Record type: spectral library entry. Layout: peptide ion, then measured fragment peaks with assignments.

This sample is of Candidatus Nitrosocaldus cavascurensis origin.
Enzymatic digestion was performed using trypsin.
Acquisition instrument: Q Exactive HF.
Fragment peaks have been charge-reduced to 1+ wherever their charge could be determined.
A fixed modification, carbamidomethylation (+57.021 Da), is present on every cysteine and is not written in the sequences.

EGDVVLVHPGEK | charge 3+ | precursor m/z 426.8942
102.055	126	a1
104.053	405	?
110.072	302	imm H
119.049	42	?
120.081	85	?
129.102	409	y1-H2O
130.086	169	y1-NH3
136.076	999	?
141.066	64	?
147.113	262	y1
157.133	43	?
158.964	125	?
169.061	157	b2-H2O
171.149	109	?
173.128	219	?
175.119	198	?
178.086	48	?
185.117	90	?
185.165	724	?
187.090	70	?
187.108	257	?
187.144	50	?
198.058	347	?
199.144	49	?
201.123	75	?
203.128	571	?
213.160	295	?
215.085	75	?
215.103	83	?
215.139	55	?
216.098	57	?
216.134	60	?
220.629	45	?
223.108	147	?
228.134	49	?
229.118	44	?
234.145	180	?
235.119	45	?
237.123	68	?
237.134	76	?
263.069	65	?
274.134	48	?
279.083	159	?
284.088	194	b3-H2O
284.124	77	internal PGE
304.161	87	?
306.174	51	?
329.691	57	?
333.176	85	y3
337.150	63	?
347.229	152	?
350.218	189	internal LVH
355.161	516	?
357.213	70	?
374.240	118	?
376.154	73	?
383.155	156	b4-H2O
401.178	58	?
418.205	456	?
419.159	50	?
430.230	933	y4
436.218	41	?
449.286	42	internal VLVH
476.272	120	?
487.323	52	?
504.249	116	?
507.194	45	?
511.271	42	?
517.273	99	?
525.339	121	?
549.277	121	y5-H2O
567.288	679	y5
574.293	462	?
576.343	51	?
582.799	51	?
589.338	112	?
601.365	76	?
602.361	140	?
611.341	53	?
639.308	66	?
640.308	165	?
651.340	59	?
652.342	132	?
658.377	156	?
661.325	255	?
666.357	588	y6
688.398	99	?
689.403	405	?
697.384	44	?
722.375	287	?
739.457	75	?
741.394	46	?
753.397	80	?
779.441	605	y7
789.417	369	?
878.507	341	y8
1067.630	206	?
1099.555	53	?
1148.671	367	?
1166.698	76	?
How sure: 99%

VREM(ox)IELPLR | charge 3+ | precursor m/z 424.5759
97.150	14	?
97.947	13	?
102.055	226	imm E
110.071	129	?
112.087	24	imm R-NH3
115.087	21	?
120.081	72	b2-NH3²⁺
129.102	225	?
130.050	18	?
130.065	22	?
130.086	28	?
136.076	38	?
143.118	24	?
147.113	59	?
151.228	13	?
155.070	62	?
158.964	999	?
159.091	15	?
170.060	22	?
173.128	73	?
175.034	24	?
175.119	292	y1
183.149	39	internal LP-CO
185.129	19	?
193.112	13	b3²⁺
193.131	143	y3²⁺
197.128	33	?
201.123	24	?
202.798	14	?
210.002	46	?
210.014	27	?
211.144	52	internal LP
213.086	14	?
215.139	41	internal IE-CO
219.112	16	?
220.635	61	?
223.155	24	?
228.171	15	?
233.131	16	?
234.144	42	?
234.632	37	?
239.150	40	b2-NH3
242.186	21	?
243.133	38	internal IE
245.764	14	?
248.161	13	?
251.150	35	?
256.176	32	b2
268.170	26	?
271.176	32	y2-NH3
288.202	65	y2
291.173	15	?
298.922	14	?
330.916	25	?
333.188	20	?
341.697	43	?
346.689	16	?
367.245	28	y3-H2O
368.228	157	y3-NH3
385.219	89	b3
385.255	823	y3
392.126	26	?
406.843	30	?
415.229	56	?
433.184	31	internal REM(ox)
440.262	45	?
457.276	25	?
468.255	37	b4-CH4SO
481.311	26	y4-NH3
485.249	18	?
496.277	25	?
498.298	21	?
498.339	512	y4
528.314	20	?
532.254	687	b4
536.318	32	?
545.286	19	?
553.345	270	?
586.826	30	y9²⁺
590.325	22	?
598.334	83	?
607.354	37	?
609.367	248	y5-H2O
617.343	275	a5
627.382	238	y5
638.324	22	?
645.337	238	b5
648.335	26	?
650.335	30	?
682.382	19	?
710.383	178	b6-CH4SO
711.410	61	?
737.455	21	?
740.470	19	y6
746.390	45	a6
753.347	34	?
774.380	325	b6
826.378	51	?
948.611	14	?
984.091	16	?
How sure: 99%

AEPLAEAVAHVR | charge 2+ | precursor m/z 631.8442
101.071	13	?
102.055	33	imm E
110.072	14	imm H
120.081	74	?
126.055	12	?
129.102	98	?
130.065	14	?
136.076	27	?
147.113	34	?
155.081	30	?
171.113	33	internal AV
171.150	10	?
173.092	129	a2
173.129	11	?
175.119	81	y1
181.097	34	?
183.149	366	internal PL-CO
185.129	11	internal LA
185.165	18	?
187.144	45	?
197.129	16	?
199.108	76	?
199.145	11	?
201.087	97	b2
201.123	27	?
210.887	17	?
211.144	240	internal PL
215.139	43	?
228.171	17	?
237.160	12	?
243.134	20	?
268.166	24	?
270.145	14	a3
272.124	17	internal AEA
272.172	101	?
274.189	27	y2
275.171	19	?
282.181	135	internal PLA
294.181	87	?
298.140	49	b3
312.191	76	?
314.171	13	internal LAE
353.144	15	?
365.218	18	?
383.230	25	a4
395.229	16	?
397.281	17	?
411.221	78	b4
411.251	36	?
413.239	22	?
425.277	16	?
445.240	12	?
454.266	16	?
482.283	101	y4
503.247	22	?
509.237	39	?
519.293	13	?
561.301	11	?
566.292	15	?
567.277	13	?
567.359	11	?
568.319	10	?
574.284	16	?
581.352	123	y5
599.837	12	?
638.280	58	?
652.389	223	y6
673.350	21	?
682.340	12	b7
718.372	13	?
737.350	86	?
774.398	51	?
777.347	10	?
781.431	303	y7
785.419	27	?
807.359	11	?
838.397	162	?
846.430	14	?
852.468	637	y8
887.482	43	?
951.480	94	?
965.552	140	y9
965.559	57	?
988.530	50	?
1018.458	30	?
1034.521	39	?
1052.527	87	?
1062.605	999	y10
1085.585	45	?
1149.580	162	?
1173.635	33	y11-H2O
How sure: 99%

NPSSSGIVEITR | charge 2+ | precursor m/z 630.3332
87.056	24	a1
110.071	22	?
112.087	22	imm R-NH3
116.071	18	?
120.081	21	?
129.066	15	?
129.102	61	?
136.075	25	?
143.118	28	internal GI-CO
147.076	22	internal SS-CO
147.113	38	?
157.060	19	internal SS-H2O
157.097	70	internal PS-CO
157.133	34	?
158.092	20	y1-NH3
158.964	64	?
167.081	52	internal PS-H2O
171.112	18	internal GI
175.071	23	internal SS
175.119	163	y1
184.108	188	a2
185.092	123	internal PS
195.076	220	b2-NH3
210.492	48	?
212.103	470	b2
213.087	19	?
215.139	22	internal IT
229.118	18	internal VE
240.098	35	?
243.134	15	internal EI
244.092	25	?
249.160	21	?
254.113	78	?
259.140	44	y2-NH3
263.113	60	?
264.098	143	?
265.081	71	?
272.172	63	?
276.166	111	y2
281.124	134	b3-H2O
282.108	163	b3-NH3
299.134	80	b3
323.134	43	?
341.145	49	?
350.145	90	?
351.128	60	?
368.156	84	b4-H2O
369.139	48	b4-NH3
379.124	31	?
389.250	210	y3
410.165	20	?
416.175	19	internal PSSSG
420.150	19	?
421.133	18	?
428.176	20	?
436.145	80	?
438.160	52	?
454.156	70	?
455.189	33	b5-H2O
472.264	28	y9-H2O²⁺
495.183	75	?
496.170	25	?
497.793	33	?
498.197	31	?
501.266	28	y4-NH3
506.774	27	?
513.195	24	b6-NH3
518.293	342	y4
529.260	31	internal PSSSGI
534.289	16	?
539.246	27	?
558.793	16	?
567.240	32	?
590.299	21	?
590.793	34	?
598.808	187	?
612.813	61	?
617.361	814	y5
666.311	16	?
726.424	16	?
730.445	235	y6
787.465	738	y7
856.485	25	y8-H2O
874.498	674	y8
943.519	81	y9-H2O
961.530	999	y9
1012.542	16	?
1018.551	22	?
1030.557	63	y10-H2O
1031.546	31	?
1048.562	728	y10
1058.538	26	?
1127.601	53	y11-H2O
1145.591	25	?
1145.615	350	y11
1176.601	60	?
1188.597	52	?
1205.618	66	?
1225.609	146	?
1241.634	88	?
How sure: 99%